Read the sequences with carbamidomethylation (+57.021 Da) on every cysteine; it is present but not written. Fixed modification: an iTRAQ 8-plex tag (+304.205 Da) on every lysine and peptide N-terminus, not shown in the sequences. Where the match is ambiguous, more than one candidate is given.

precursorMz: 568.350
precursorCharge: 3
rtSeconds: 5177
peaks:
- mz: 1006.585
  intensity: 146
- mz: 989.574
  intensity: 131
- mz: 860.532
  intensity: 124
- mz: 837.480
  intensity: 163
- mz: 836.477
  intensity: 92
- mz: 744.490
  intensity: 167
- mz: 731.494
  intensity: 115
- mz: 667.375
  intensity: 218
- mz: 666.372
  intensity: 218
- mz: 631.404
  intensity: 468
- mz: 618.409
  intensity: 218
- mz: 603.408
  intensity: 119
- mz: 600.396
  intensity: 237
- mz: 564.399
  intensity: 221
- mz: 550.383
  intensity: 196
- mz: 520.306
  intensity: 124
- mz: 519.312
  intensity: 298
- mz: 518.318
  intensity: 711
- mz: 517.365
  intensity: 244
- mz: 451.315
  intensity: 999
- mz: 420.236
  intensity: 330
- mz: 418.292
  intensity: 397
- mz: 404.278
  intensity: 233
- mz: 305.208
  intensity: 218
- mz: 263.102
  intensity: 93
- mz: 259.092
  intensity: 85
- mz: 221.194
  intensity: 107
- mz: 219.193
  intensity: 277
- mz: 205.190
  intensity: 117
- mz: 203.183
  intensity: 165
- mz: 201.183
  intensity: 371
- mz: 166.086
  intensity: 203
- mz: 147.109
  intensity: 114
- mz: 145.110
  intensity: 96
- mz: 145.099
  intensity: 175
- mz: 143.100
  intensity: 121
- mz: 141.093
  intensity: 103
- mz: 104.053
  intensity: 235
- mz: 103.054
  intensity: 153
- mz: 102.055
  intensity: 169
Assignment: VNILFDFVK
Posterior probability: 0.99
Modifications: only the fixed ones; Elemental formula: C68[13C]14H131N17[15N]2O19; Calculated monoisotopic mass: 1702.0279 Da; Matched intensity: 36%; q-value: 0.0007; Protein: Eukaryotic translation initiation factor 5 (EIF5, P55010); Protein positions: 240-248; Residues whose order the peaks leave open: F5-D6
Fragment annotation: 305.208: cleaved tag, 404.278: b1+, 451.315: y1+, 518.318: b2+, 550.383: y2+, 603.408: a3+, 631.404: b3+, 744.490: b4+, 1006.585: b6+
Likely interfering peptide: LVTLEEFLK (3+), giving 517.365: b2+, 564.399: y2+, 618.409: b3+, 731.494: b4+, 860.532: b5+, 989.574: b6+

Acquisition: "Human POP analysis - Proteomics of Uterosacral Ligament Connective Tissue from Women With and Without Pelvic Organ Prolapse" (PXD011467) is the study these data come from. Organism(s): Homo sapiens. Conditions of this sample: material: uterosacral ligament connective tissue. Protease: trypsin. Recorded on Q Exactive.